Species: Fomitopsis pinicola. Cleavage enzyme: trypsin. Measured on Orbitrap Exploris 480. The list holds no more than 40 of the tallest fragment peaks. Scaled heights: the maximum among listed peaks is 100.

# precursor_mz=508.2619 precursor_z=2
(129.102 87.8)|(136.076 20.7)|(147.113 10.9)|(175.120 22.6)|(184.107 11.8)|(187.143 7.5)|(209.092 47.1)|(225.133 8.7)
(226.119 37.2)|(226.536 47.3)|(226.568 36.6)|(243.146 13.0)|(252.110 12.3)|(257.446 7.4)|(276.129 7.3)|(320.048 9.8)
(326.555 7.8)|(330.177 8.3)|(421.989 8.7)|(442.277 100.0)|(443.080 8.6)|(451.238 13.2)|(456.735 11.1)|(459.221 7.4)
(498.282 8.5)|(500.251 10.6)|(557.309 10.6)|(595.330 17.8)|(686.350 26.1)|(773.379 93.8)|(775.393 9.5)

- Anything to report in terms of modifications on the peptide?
  The answer is no.

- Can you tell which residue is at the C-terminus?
  Arginine, i.e. R.

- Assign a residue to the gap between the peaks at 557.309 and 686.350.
  The two peaks differ by 129.041; this matches glutamate (E), residue mass 129.043.

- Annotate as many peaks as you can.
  {"y1": 175.12, "b2-H2O": 225.13, "b2-NH3": 226.12, "b2": 243.15, "b3": 330.18, "y4": 442.28, "y8(2+)": 451.24, "b4": 459.22, "y5": 557.31, "y6": 686.35, "y7": 773.38}

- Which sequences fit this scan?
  {"NKSEDPLGR": "firm"}

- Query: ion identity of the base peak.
  What appears at m/z 442.277 is y4, namely the last 4 residues (PLGR), charge 1+.